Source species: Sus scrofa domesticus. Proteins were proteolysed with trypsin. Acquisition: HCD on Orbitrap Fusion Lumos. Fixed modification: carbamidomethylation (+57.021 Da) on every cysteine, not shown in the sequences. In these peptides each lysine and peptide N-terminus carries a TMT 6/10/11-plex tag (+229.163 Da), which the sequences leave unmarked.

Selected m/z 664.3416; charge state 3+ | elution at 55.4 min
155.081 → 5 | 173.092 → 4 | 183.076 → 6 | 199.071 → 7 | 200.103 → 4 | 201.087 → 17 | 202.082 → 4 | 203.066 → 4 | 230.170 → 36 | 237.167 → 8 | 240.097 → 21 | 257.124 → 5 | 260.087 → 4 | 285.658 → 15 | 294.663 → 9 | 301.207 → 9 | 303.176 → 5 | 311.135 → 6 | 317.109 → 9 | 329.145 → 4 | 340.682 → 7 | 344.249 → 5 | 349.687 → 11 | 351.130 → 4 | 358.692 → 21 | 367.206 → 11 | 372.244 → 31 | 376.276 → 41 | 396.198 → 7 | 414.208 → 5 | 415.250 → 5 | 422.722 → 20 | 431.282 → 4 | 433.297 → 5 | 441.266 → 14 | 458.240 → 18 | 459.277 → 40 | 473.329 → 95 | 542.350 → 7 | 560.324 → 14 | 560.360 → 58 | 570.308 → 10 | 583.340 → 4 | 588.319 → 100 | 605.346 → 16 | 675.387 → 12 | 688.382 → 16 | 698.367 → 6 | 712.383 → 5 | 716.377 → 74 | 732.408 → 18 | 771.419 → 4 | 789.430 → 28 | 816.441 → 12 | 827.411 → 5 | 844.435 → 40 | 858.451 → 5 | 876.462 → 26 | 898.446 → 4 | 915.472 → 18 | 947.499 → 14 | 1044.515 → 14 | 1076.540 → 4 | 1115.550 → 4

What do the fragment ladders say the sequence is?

The precursor ion at m/z 664.3416 carries charge 3+, so its neutral mass is 1990.003 Da.

The y ions, taken from the C-terminus, build up from water plus a proton (19.018):
y1 376.276: +357.258 = K(+229.16)
y2 473.329: +97.053 = P
y3 560.360: +87.031 = S
y4 675.387: +115.027 = D
y5 732.408: +57.021 = G
y6 789.430: +57.022 = G
y7 876.462: +87.032 = S
y8 947.499: +71.037 = A
y9 1076.540: +129.041 = E
Gap from the last y ion to MH+: 914.47 = a gap, not read here

Reading from the N-terminal end, the b series starts at a proton (1.007):
b1 301.207: +300.200 = A with the terminal +229.16
b2 372.244: +71.037 = A
b3 459.277: +87.033 = S
b4 588.319: +129.042 = E
b5 716.377: +128.058 = Q
b6 844.435: +128.058 = Q
b7 915.472: +71.037 = A
b8 1044.515: +129.043 = E
b9 1115.550: +71.035 = A

It matches AASEQQAEASGGDSPK, which is 1990.001 Da by calculation.

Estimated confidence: 99%
Labelled peaks:
internal AE-CO: 173.092
internal AE-H2O: 183.076
internal QA: 200.103
internal AE: 201.087
internal SGG: 202.082
internal DS: 203.066
tag ion: 230.170
y2++: 237.167
internal QQ: 257.124
internal GDS: 260.087
b1+: 301.207
internal QAE-H2O: 311.135
internal SGGD: 317.109
internal QAE: 329.145
a2+: 344.249
b2+: 372.244
y1+: 376.276
a3+: 431.282
b3-H2O+: 441.266
b3+: 459.277
y2+: 473.329
y3-H2O+: 542.350
a4+: 560.324
y3+: 560.360
b4-H2O+: 570.308
b4+: 588.319
y4+: 675.387
a5+: 688.382
b5-H2O+: 698.367
b5+: 716.377
y5+: 732.408
y6-H2O+: 771.419
y6+: 789.430
a6+: 816.441
b6-NH3+: 827.411
b6+: 844.435
y7-H2O+: 858.451
y7+: 876.462
b7-NH3+: 898.446
b7+: 915.472
y8+: 947.499
b8+: 1044.515
y9+: 1076.540
b9+: 1115.550